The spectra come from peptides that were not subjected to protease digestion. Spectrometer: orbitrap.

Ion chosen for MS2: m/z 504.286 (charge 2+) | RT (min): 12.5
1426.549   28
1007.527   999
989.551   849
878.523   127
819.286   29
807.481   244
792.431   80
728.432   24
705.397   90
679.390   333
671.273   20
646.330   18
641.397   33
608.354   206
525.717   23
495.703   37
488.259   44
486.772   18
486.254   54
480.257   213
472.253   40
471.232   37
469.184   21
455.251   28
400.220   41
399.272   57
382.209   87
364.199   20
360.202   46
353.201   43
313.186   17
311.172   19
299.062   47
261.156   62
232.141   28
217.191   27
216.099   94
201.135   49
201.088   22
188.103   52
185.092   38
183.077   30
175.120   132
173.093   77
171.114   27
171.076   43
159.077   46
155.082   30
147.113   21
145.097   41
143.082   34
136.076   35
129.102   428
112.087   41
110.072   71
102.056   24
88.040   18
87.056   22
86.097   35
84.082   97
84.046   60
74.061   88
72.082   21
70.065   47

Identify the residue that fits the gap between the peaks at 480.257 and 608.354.
The separation is 128.097, consistent with lysine (K) at residue mass 128.095.

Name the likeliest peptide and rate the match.
  EAKAKGTFR | 0.99

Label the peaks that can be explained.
{"y1": 175.120, "y4": 480.257, "y5": 608.354, "y6": 679.390, "y7": 807.481, "y8": 878.523, "b2": 201.088, "b4": 400.220, "b2-H2O": 183.077, "b3-H2O": 311.172, "b4-H2O": 382.209, "a1": 102.056, "a2": 173.093, "internal AKAK": 399.272, "Imm-T": 74.061, "Imm-E-H2O": 84.046, "Imm-K-NH3": 84.082, "Imm-R-NH3": 112.087}

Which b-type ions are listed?
b2 and b4.

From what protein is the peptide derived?
Transcription elongation factor A protein-like 9 (TCEAL9, Q9UHQ7), residues 38 to 46.